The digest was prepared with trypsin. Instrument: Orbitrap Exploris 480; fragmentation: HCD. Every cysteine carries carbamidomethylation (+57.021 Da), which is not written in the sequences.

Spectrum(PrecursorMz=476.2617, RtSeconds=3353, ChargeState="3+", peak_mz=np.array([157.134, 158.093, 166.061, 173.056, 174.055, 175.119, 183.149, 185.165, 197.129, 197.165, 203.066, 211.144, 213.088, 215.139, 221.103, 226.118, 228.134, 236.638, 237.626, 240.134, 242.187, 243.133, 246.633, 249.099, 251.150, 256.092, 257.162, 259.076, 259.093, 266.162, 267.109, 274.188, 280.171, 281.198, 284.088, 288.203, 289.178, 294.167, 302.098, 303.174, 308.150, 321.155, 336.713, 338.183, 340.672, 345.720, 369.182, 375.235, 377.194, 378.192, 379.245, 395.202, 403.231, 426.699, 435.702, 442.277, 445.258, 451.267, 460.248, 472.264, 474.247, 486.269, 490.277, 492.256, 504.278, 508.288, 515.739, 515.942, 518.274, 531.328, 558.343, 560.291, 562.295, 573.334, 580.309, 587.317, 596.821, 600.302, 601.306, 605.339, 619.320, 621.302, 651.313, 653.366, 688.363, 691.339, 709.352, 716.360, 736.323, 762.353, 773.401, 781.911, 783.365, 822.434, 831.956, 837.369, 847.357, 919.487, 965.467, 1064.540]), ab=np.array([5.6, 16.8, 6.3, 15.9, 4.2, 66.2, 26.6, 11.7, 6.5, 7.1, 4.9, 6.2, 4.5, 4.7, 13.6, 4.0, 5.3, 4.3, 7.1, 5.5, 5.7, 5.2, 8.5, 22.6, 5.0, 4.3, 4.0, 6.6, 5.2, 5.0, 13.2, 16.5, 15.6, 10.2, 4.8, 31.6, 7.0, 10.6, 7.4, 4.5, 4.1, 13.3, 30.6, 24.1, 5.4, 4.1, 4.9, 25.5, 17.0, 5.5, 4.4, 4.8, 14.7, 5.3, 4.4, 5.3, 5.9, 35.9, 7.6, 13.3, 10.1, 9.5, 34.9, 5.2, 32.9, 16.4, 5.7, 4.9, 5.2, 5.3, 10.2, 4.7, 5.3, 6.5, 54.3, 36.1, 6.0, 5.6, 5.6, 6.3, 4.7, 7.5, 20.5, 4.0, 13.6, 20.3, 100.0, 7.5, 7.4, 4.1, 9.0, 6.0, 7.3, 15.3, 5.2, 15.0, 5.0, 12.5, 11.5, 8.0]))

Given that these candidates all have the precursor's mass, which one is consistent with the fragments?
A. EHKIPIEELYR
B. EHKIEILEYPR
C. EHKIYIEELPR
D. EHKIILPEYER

A. Matched fragment ions of the b and y series: 13 for A, 6 for B, 6 for C and 6 for D.

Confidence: 0.99
Marked peaks:
709.352: y5
175.119: y1
580.309: y4
451.267: y3
490.277: b4-H2O
183.149: IP-CO internal
338.183: y2
249.099: b2-H2O
691.339: y5-H2O
377.194: b3-H2O
158.093: y1-NH3
508.288: b4
822.434: y6
321.155: y2-NH3
267.109: b2
919.487: y7
294.167: b5-H2O++
460.248: y7++
605.339: b5
211.144: IP internal
242.187: KI internal
562.295: y4-H2O
259.093: EE internal
243.133: IE internal
266.162: HK internal
395.202: b3
215.139: IE-CO internal
303.174: b5++
379.245: HKI internal